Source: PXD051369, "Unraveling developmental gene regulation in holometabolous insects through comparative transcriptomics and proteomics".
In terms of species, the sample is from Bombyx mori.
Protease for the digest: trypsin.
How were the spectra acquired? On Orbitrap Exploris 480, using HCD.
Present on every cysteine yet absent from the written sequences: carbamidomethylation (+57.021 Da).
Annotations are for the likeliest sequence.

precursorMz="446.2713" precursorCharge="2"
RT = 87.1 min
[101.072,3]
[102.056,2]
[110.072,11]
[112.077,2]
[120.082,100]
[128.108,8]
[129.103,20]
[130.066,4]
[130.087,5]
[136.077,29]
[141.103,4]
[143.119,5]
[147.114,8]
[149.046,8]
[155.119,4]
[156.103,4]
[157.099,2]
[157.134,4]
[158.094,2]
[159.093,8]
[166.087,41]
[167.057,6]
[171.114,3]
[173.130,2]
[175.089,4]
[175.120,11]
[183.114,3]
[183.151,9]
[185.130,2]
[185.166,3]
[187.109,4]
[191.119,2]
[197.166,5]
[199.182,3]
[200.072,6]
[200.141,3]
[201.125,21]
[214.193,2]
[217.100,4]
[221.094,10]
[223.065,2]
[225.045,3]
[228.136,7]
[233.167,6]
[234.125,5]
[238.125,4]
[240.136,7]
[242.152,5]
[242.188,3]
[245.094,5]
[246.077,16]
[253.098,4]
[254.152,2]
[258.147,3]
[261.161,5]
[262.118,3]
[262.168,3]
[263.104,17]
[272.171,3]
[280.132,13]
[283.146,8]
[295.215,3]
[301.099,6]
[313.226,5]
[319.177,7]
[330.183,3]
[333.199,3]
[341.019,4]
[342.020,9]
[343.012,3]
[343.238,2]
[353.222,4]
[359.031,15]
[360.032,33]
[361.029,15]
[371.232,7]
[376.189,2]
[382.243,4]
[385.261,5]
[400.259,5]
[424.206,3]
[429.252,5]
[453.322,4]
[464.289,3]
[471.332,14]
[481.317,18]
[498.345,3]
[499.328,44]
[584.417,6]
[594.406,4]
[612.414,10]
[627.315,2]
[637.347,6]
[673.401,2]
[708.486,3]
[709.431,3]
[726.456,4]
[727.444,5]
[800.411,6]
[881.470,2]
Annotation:
166.09: y1
280.13: y2
242.19: b2
313.23: b3
400.26: b4
499.33: b5
612.41: b6
726.46: b7
263.10: y2-NH3
376.19: y3-NH3
295.22: b3-H2O
481.32: b5-H2O
594.41: b6-H2O
709.43: b7-NH3
214.19: a2
471.33: a5
584.42: a6
240.14: ASV-H2O internal
258.15: ASV internal
371.23: LASV internal
120.08: imm. F
Possible peptides:
1. KLASVINF (0.99)
Modifications: none; Calculated mass: 890.5226 Da; Intensity explained: 40%; Cleavages seen: 6 of 7; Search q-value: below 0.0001; Order not shown by the fragments: K1-L2